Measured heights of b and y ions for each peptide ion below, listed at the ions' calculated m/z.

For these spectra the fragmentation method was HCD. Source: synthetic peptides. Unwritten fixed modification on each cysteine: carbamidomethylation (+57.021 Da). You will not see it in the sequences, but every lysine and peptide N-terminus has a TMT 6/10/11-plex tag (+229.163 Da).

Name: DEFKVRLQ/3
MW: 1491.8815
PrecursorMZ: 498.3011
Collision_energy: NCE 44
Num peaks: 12
147.08 24 y1
260.16 10 y2
345.20 51 b1
416.26 8 y3
436.80 3 y5++
474.24 52 b2
489.79 100 b4++
510.33 10 y6++
515.33 11 y4
539.32 31 b5++
574.85 21 y7++
621.31 15 b3

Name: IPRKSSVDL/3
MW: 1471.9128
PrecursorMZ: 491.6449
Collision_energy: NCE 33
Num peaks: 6
132.10 50 y1
247.13 83 y2
343.25 100 b1
565.84 100 y8++
613.90 17 b7++
671.42 17 b8++

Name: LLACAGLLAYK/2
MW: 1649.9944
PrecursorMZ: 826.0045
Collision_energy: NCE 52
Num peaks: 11
343.25 100 b1
376.28 17 y1
456.34 48 b2
527.38 27 b3
539.34 7 y2
610.38 5 y3
687.41 16 b4
723.46 2 y4
758.44 8 b5
815.46 16 b6
928.55 2 b7

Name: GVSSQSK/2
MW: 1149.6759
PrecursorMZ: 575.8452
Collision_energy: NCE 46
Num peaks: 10
287.19 94 b1
376.28 100 y1
386.26 50 b2
463.31 55 y2
473.29 36 b3
560.32 32 b4
591.37 20 y3
678.40 28 y4
688.38 26 b5
765.43 33 y5

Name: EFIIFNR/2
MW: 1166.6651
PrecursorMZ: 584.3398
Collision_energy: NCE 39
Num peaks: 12
175.12 68 y1
289.16 9 y2
359.21 40 b1
436.23 10 y3
506.28 59 b2
549.31 13 y4
619.37 100 b3
662.40 12 y5
732.45 62 b4
809.47 31 y6
879.52 13 b5
993.56 8 b6

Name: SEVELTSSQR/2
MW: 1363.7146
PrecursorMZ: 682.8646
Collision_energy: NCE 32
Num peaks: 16
175.12 63 y1
303.18 13 y2
317.20 30 b1
446.24 77 b2
477.24 17 y4
545.31 36 b3
578.29 36 y5
691.37 99 y6
787.44 100 b5
820.42 40 y7
888.49 70 b6
919.48 83 y8
975.52 39 b7
1048.53 53 y9
1062.55 31 b8
1190.61 69 b9

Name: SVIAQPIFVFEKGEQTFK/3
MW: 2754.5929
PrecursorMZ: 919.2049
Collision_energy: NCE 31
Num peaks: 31
317.20 13 b1
376.28 25 y1
416.27 31 b2
523.34 7 y2
529.35 29 b3
600.39 27 b4
624.39 9 y3
648.39 25 y7++
712.91 11 y8++
728.45 66 b5
752.45 12 y4
786.45 14 y9++
835.98 5 y10++
881.49 6 y5
909.55 48 b12++
938.06 5 b13++
938.51 30 y6
1002.58 22 b14++
1014.58 100 y13++
1066.61 10 b15++
1078.61 19 y14++
1085.66 6 b8
1114.13 45 y15++
1117.14 7 b16++
1170.67 24 y16++
1184.72 6 b9
1190.67 11 b17++
1220.21 10 y17++
1295.77 7 y7
1460.84 8 b11
1571.88 7 y9

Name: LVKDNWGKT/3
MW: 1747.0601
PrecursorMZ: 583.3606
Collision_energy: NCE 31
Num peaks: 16
343.25 16 b1
400.29 4 b3++
442.32 9 b2
457.81 100 b4++
477.32 4 y2
514.83 21 b5++
534.34 27 y3
607.87 14 b6++
636.38 3 b7++
653.88 16 y7++
703.41 31 y8++
720.42 16 y4
834.47 51 y5
914.61 6 b4
949.49 7 y6
1028.65 3 b5

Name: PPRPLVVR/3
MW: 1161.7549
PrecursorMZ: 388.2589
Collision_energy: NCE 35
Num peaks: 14
175.12 100 y1
274.19 12 y2
290.69 83 b3++
292.20 20 y5++
327.22 20 b1
339.22 1 b4++
370.25 2 y6++
373.26 44 y3
395.76 26 b5++
418.78 17 y7++
445.29 47 b6++
486.34 23 y4
583.39 96 y5
889.58 3 b6